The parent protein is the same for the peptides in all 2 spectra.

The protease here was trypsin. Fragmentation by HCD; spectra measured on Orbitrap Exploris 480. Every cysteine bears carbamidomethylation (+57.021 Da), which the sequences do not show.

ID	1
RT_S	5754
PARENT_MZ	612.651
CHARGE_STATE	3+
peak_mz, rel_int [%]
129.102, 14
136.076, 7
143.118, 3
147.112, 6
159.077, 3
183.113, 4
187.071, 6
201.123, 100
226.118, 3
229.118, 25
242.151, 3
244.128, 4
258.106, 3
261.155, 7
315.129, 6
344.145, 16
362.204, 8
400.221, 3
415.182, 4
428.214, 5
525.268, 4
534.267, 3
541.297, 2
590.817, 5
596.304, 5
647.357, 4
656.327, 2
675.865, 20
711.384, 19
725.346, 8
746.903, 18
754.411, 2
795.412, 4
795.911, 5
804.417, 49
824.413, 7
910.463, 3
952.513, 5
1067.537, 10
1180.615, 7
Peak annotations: 147.112 is y1 +K, 261.155 is y2 +N, 362.204 is y3 +T, 525.268 is y4 +Y, 596.304 is y5 +A, 725.346 is y6 +E, 824.413 is y7 +V, 952.513 is y8 +K, 1067.537 is y9 +D, 534.267 is y9++, 1180.615 is y10 +L, 590.817 is y10++, 647.357 is y11++ +L, 675.865 is y12++ +G, 711.384 is y13++ +A, 746.903 is y14++ +A, 804.417 is y15++ +D, 229.118 is b2 +DL, 344.145 is b3 +D, 415.182 is b4 +A, 656.327 is b7 +AGL, 129.102 is y1-H2O, 244.128 is y2-NH3, 795.412 is y15-H2O++, 795.911 is y15-NH3++, 201.123 is a2, 159.077 is int DA-CO, 187.071 is int DA, 242.151 is int AGL, 258.106 is int DAA, 315.129 is int DAAG, 136.076 is imm Y
Leading candidate: DLDAAGLLDKVEAYTNK, 99%

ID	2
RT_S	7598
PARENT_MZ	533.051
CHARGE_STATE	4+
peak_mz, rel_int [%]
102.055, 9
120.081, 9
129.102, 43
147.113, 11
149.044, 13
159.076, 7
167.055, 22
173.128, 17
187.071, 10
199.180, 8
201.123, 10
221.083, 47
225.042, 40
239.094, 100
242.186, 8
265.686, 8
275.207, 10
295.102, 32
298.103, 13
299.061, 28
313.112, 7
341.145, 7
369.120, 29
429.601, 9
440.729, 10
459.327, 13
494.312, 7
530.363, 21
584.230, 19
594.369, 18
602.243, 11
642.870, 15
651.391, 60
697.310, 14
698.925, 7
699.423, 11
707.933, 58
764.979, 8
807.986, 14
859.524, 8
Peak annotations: 147.113 is y1 +K, 275.207 is y2 +K, 459.327 is y4 +AL, 530.363 is y5 +A, 265.686 is y5++, 859.524 is y8 +ESI, 494.312 is y9++ +K, 594.369 is y11++ +SL, 651.391 is y12++ +N, 707.933 is y13++ +I, 807.986 is y15++ +SI, 602.243 is b6, 129.102 is y1-H2O, 698.925 is y13-H2O++, 699.423 is y13-NH3++, 298.103 is b3-NH3, 584.230 is b6-H2O, 697.310 is b7-H2O, 159.076 is int AD-CO, 173.128 is int SI-CO, 187.071 is int AD, 201.123 is int SI, 242.186 is int LK, 102.055 is imm E
Leading candidate: QADAESIINSLKESIAALKK, 99%

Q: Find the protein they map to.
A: Valine--tRNA ligase (valS, A0A412YI93, Bacteroides intestinalis).

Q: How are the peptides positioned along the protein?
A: DLDAAGLLDKVEAYTNK (325-341), QADAESIINSLKESIAALKK (857-876).

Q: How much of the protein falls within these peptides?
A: Together they cover 37 out of 877 residues (4%).